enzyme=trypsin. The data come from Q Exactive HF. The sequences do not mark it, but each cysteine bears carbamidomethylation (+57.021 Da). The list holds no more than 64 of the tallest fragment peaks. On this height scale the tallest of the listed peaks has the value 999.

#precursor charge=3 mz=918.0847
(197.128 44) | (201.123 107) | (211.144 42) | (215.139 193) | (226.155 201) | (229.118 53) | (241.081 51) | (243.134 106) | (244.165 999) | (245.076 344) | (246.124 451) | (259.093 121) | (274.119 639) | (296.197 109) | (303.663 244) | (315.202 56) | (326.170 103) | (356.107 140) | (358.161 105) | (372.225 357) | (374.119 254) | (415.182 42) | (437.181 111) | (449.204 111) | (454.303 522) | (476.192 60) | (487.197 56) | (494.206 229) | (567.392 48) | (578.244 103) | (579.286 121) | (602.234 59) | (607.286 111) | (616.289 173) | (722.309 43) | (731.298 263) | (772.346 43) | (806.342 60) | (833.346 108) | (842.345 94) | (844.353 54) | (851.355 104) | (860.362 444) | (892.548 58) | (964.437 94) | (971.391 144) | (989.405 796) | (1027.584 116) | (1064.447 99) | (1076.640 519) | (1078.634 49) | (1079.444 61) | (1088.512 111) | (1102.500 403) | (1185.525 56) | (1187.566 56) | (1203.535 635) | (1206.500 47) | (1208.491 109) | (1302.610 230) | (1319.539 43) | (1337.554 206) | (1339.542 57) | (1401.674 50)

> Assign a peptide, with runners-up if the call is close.
SWYGIDEIDEEIVTLEEDEDGAPK (very strong)

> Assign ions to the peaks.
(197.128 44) internal-TL-18 | (201.123 107) internal-VT | (211.144 42) n/a | (215.139 193) internal-TL | (226.155 201) y2-18 | (229.118 53) internal-ID | (241.081 51) internal-EE-18 | (243.134 106) internal-EI | (244.165 999) y2 | (245.076 344) internal-DE | (246.124 451) a2 | (259.093 121) internal-EE | (274.119 639) b2 | (296.197 109) n/a | (303.663 244) n/a | (315.202 56) y3 | (326.170 103) n/a | (356.107 140) internal-DEE-18 | (358.161 105) internal-IDE | (372.225 357) y4 | (374.119 254) internal-DEE | (415.182 42) internal-GIDE | (437.181 111) b3 | (449.204 111) internal-YGID | (454.303 522) n/a | (476.192 60) b4-18 | (487.197 56) n/a | (494.206 229) b4 | (567.392 48) n/a | (578.244 103) n/a | (579.286 121) n/a | (602.234 59) n/a | (607.286 111) b5 | (616.289 173) y6 | (722.309 43) b6 | (731.298 263) n/a | (772.346 43) n/a | (806.342 60) n/a | (833.346 108) b7-18 | (842.345 94) y8-18 | (844.353 54) n/a | (851.355 104) b7 | (860.362 444) y8 | (892.548 58) n/a | (964.437 94) b8 | (971.391 144) y9-18 | (989.405 796) y9 | (1027.584 116) n/a | (1064.447 99) n/a | (1076.640 519) n/a | (1078.634 49) n/a | (1079.444 61) n/a | (1088.512 111) n/a | (1102.500 403) y10 | (1185.525 56) y11-18 | (1187.566 56) n/a | (1203.535 635) y11 | (1206.500 47) n/a | (1208.491 109) n/a | (1302.610 230) y12 | (1319.539 43) b11-18 | (1337.554 206) b11 | (1339.542 57) n/a | (1401.674 50) n/a